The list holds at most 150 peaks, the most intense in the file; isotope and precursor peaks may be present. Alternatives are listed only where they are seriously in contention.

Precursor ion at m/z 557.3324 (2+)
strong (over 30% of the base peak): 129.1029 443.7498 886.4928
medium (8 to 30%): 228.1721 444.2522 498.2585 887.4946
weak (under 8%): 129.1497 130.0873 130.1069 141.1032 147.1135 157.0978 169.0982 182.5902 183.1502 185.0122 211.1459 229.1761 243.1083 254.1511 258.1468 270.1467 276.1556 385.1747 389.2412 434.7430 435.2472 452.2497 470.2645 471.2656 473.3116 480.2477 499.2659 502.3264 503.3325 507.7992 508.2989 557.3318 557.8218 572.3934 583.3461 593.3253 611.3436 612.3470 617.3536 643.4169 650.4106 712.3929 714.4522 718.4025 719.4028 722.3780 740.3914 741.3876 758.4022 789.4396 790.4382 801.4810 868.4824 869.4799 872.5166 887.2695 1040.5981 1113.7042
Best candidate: VKPATDIIEK
Probability correct: 99%
Next best: none
Mods: none
Mass error: +5.5 ppm
Intensity explained: 91%
Source protein: Molecular chaperone Hsp20 (C3Y92_04350, A0A4P6HHB9)
Neutral mass: 1112.650 Da
Residues the ladder does not order: none
Annotation:
- 147.11: y1
- 276.16: y2
- 389.24: y3
- 502.33: y4
- 617.35: y5
- 718.40: y6
- 789.44: y7
- 886.49: y8
- 443.75: y8++
- 507.80: y9++
- 228.17: b2
- 129.10: y1-H2O
- 130.09: y1-NH3
- 258.15: y2-H2O
- 868.48: y8-H2O
- 434.74: y8-H2O++
- 211.15: b2-NH3
- 557.33: p++
- 141.10: int PA-CO
- 169.10: int PA
- 270.15: int PAT
- 385.17: int PATD
- 498.26: int PATDI
- 611.34: int PATDII
- 130.11: y1-H2O isotope
- 229.18: b2 isotope
- 435.25: y8-H2O++ isotope
- 444.25: y8++ isotope
- 499.27: int PATDI isotope
- 503.33: y4 isotope
- 508.30: y9++ isotope
- 612.35: int PATDII isotope
- 719.40: y6 isotope
- 790.44: y7 isotope
- 869.48: y8-H2O isotope
- 887.49: y8 isotope

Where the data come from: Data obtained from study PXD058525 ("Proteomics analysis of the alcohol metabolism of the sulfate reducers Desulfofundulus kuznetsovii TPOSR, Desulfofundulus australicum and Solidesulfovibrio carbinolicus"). Recorded for this sample: material: cells; genotype: wild type; treatment: electron donor: methanol; dose: 20 mM; medium: sulfate basal medium with cobalt and vitamin B12; time: mid-exponential phase. Proteolytic enzyme: trypsin. Acquired on Orbitrap Exploris 480 with HCD.